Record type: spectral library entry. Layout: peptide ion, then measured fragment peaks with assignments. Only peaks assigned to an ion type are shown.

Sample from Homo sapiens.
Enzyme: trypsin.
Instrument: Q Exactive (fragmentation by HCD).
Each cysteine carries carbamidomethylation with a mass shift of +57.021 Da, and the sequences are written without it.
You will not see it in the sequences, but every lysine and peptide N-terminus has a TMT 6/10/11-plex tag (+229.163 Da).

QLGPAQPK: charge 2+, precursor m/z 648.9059
155.081 ... 2 <int(GP)>
230.170 ... 100 <whole tag>
297.156 ... 3 <int(PAQ)>
330.233 ... 23 <a1>
358.229 ... 54 <b1>
376.276 ... 27 <y1>
443.317 ... 7 <a2>
471.312 ... 23 <b2>
473.328 ... 74 <y2>
528.335 ... 18 <b3>
584.360 ... 6 <y3-NH3>
601.385 ... 7 <y3>
625.386 ... 6 <b4>
640.392 ... 3 <parent-NH3^2>
668.430 ... 2 <a5>
696.425 ... 9 <b5>
769.476 ... 14 <y5>
796.487 ... 3 <a6>
824.484 ... 19 <b6>
826.501 ... 21 <y6>
939.576 ... 10 <y7>
Reliability: 99%

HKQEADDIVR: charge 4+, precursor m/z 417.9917
158.093 ... 13 <y1-NH3>
175.119 ... 46 <y1>
184.118 ... 44 <b1^2>
230.171 ... 100 <whole tag>
231.062 ... 2 <int(DD)>
242.167 ... 5 <b2^3>
257.161 ... 13 <y2-NH3>
274.188 ... 38 <y2>
284.853 ... 24 <b3^3>
302.099 ... 6 <int(ADD)>
327.868 ... 11 <b4^3>
339.234 ... 6 <a1>
344.145 ... 5 <int(DDI)>
362.747 ... 91 <b2^2>
367.230 ... 22 <b1>
387.272 ... 37 <y3>
426.777 ... 38 <b3^2>
482.786 ... 3 <b4-NH3^2>
491.298 ... 26 <b4^2>
502.299 ... 31 <y4>
584.329 ... 7 <b6^2>
617.326 ... 36 <y5>
641.844 ... 10 <b7^2>
688.362 ... 14 <y6>
799.399 ... 2 <y7-H2O>
817.407 ... 5 <y7>
Reliability: 99%